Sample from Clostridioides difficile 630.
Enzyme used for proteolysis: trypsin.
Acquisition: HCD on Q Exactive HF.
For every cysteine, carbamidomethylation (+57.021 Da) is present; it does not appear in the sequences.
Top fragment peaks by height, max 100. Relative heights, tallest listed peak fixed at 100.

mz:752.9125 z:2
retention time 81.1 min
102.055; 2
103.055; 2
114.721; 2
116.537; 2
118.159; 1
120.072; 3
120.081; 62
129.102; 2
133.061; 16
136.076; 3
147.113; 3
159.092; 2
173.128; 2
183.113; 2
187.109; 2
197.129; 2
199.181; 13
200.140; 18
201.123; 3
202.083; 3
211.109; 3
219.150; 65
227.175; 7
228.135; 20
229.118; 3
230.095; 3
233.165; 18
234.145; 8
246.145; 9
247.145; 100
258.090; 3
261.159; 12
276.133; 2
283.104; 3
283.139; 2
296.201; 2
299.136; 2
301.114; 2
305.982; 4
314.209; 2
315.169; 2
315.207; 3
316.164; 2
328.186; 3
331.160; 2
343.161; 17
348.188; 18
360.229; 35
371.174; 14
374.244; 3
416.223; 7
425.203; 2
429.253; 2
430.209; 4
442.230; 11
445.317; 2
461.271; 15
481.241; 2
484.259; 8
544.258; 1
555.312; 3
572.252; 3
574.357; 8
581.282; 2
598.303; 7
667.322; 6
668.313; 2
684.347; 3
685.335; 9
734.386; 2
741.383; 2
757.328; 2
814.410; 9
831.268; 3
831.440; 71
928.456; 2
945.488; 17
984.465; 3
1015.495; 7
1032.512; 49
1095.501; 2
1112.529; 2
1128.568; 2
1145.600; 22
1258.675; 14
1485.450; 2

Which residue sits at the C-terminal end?
The residue is lysine (K).

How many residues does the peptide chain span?
13 residues long.

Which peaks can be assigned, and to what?
ion	m/z
y(1)	147.113
y(2)	234.145
y(3)	348.188
y(4)	461.271
y(5)	574.357
y(6)	734.386
y(7)	831.440
y(7)^2+	416.223
y(8)	945.488
y(9)	1032.512
y(10)	1145.600
y(11)	1258.675
b(2)	247.145
b(3)	360.229
y(1)-18	129.102
y(3)-17	331.160
y(7)-17	814.410
y(8)-17	928.456
y(9)-17	1015.495
y(10)-17	1128.568
a(2)	219.150
internal IS-28	173.128
internal IS-18	183.113
internal LI-28	199.181
internal LN-28	200.140
internal IS	201.123
internal SN	202.083
internal LI	227.175
internal LN	228.135
internal PC-28	230.095
internal FL-28	233.165
internal PC	258.090
internal FL	261.159
internal SNP	299.136
internal LIS	314.209
internal ISN	315.169
internal PCL	371.174
internal FLI	374.244
internal PCLL	484.259
internal PCLLN	598.303
internal PCLLNS	685.335
imm(F)	120.081

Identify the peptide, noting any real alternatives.
VFLISNPCLLNSK 99%

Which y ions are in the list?
y1, y2, y3, y4, y5, y6, y7, y8, y9, y10 and y11.

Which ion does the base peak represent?
m/z 247.145: b(2), the first 2 residues (VF), charge 1+.